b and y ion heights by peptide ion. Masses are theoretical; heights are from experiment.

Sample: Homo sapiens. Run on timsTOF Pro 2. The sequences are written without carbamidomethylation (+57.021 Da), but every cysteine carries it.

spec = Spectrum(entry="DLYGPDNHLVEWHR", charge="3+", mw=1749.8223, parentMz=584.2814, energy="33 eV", mass=[249.632, 498.257, 603.294, 627.293, 627.300, 651.821, 680.331, 726.368, 761.863, 839.452, 976.511, 1025.469, 1090.554], int=[0.67, 0.14, 0.63, 1.00, 0.37, 0.79, 0.61, 0.59, 0.31, 0.57, 0.14, 0.44, 0.37], assignment=["y3 2+", "y3", "y9 2+", "b11 2+", "y4", "y10 2+", "y11 2+", "y5", "y12 2+", "y6", "y7", "b9", "y8"])

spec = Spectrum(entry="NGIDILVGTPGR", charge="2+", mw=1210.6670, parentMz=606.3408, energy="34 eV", mass=[232.140, 285.156, 329.193, 400.183, 430.241, 487.262, 513.267, 586.331, 626.351, 699.415, 725.419, 812.499, 883.488, 927.526, 1040.610, 1097.631], int=[0.03, 0.23, 0.20, 0.28, 0.24, 1.00, 0.13, 0.84, 0.10, 0.78, 0.04, 0.38, 0.05, 0.79, 0.06, 0.09], assignment=["y2", "b3", "y3", "b4", "y4", "y5", "b5", "y6", "b6", "y7", "b7", "y8", "b9", "y9", "y10", "y11"])

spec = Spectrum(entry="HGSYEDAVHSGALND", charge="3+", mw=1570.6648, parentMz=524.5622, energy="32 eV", mass=[195.088, 282.120, 445.183, 498.712, 542.228, 570.739, 574.226, 606.257, 689.253, 689.299, 713.321, 760.290, 859.358, 998.454], int=[0.57, 0.76, 0.41, 0.55, 0.53, 0.69, 0.31, 0.41, 0.54, 0.13, 0.72, 1.00, 0.23, 0.37], assignment=["b2", "b3", "b4", "b9 2+", "b10 2+", "b11 2+", "b5", "b12 2+", "b6", "y13 2+", "y7", "b7", "b8", "y10"])

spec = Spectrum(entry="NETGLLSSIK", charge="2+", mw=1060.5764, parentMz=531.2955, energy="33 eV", mass=[244.093, 434.261, 547.345, 660.429, 717.451, 818.498], int=[0.91, 0.47, 0.85, 0.28, 1.00, 0.35], assignment=["b2", "y4", "y5", "y6", "y7", "y8"])

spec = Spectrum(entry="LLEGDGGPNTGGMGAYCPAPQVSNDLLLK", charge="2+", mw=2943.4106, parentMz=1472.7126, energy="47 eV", mass=[954.453, 1199.536, 1294.737, 1454.767, 1617.831], int=[0.92, 1.00, 0.72, 0.15, 0.15], assignment=["b10", "b13", "y12", "y13", "y14"])

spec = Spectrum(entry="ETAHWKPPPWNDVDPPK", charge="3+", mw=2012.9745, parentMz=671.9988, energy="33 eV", mass=[244.166, 341.218, 439.194, 474.240, 534.261, 555.314, 582.788, 615.806, 625.273, 631.314, 670.341, 672.828, 730.341, 753.368, 779.875, 784.384, 837.389, 850.421, 947.473, 970.463, 1067.516, 1164.568, 1261.621], int=[1.00, 0.71, 0.27, 0.10, 0.45, 0.57, 0.85, 0.68, 0.88, 0.84, 0.53, 0.46, 0.71, 0.87, 0.43, 0.30, 0.51, 0.63, 0.39, 0.62, 0.50, 0.68, 0.25], assignment=["y2", "y3", "b4", "b8 2+", "y9 2+", "y5", "y10 2+", "b10 2+", "b5", "y11 2+", "y6", "b11 2+", "b12 2+", "b6", "b13 2+", "y7", "b14 2+", "b7", "b8", "y8", "y9", "y10", "y11"])

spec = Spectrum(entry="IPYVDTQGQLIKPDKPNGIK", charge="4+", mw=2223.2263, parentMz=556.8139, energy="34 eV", mass=[317.218, 374.207, 498.795, 528.314, 588.303, 656.409, 704.420, 771.436, 868.489, 874.430, 996.584, 1109.668, 1222.752], int=[1.00, 0.62, 0.74, 0.39, 0.78, 0.59, 0.49, 0.35, 0.45, 0.46, 0.70, 0.35, 0.50], assignment=["y3", "b3", "y9 2+", "y5", "b5", "y6", "y13 2+", "y7", "y8", "b8", "y9", "y10", "y11"])

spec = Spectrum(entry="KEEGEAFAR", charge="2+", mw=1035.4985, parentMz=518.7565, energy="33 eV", mass=[258.145, 393.224, 464.262, 650.326, 779.368, 791.357, 908.411], int=[0.83, 0.71, 1.00, 0.49, 0.52, 0.53, 0.85], assignment=["b2", "y3", "y4", "y6", "y7", "b7", "y8"])

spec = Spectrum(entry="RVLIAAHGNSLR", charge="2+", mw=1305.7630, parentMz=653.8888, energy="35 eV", mass=[553.382, 624.419, 683.358, 754.395, 761.478, 825.433, 932.542, 938.517, 1132.659, 1150.669], int=[0.99, 0.68, 0.86, 0.45, 0.74, 0.78, 0.52, 0.39, 0.86, 1.00], assignment=["b5", "b6", "y6", "y7", "b7", "y8", "b9", "y9", "b11", "y11"])

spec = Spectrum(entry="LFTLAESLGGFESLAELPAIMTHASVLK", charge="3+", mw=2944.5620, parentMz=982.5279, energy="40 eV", mass=[261.160, 446.297, 584.331, 675.371, 875.487, 1007.538, 1036.048, 1136.106, 1136.599, 1167.655, 1200.628, 1280.740], int=[0.62, 0.48, 0.53, 0.49, 0.47, 0.45, 0.85, 1.00, 0.62, 0.64, 0.62, 0.24], assignment=["b2", "y4", "y11 2+", "b6", "b8", "y19 2+", "y20 2+", "y22 2+", "b11", "y11", "y23 2+", "y12"])

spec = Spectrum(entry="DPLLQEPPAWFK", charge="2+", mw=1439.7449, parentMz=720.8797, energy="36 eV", mass=[326.171, 439.255, 480.261, 567.314, 648.350, 696.356, 745.403, 874.446, 1002.504, 1115.588], int=[0.35, 0.68, 0.66, 0.38, 0.31, 0.31, 1.00, 0.91, 0.51, 0.09], assignment=["b3", "b4", "y3", "b5", "y5", "b6", "y6", "y7", "y8", "y9"])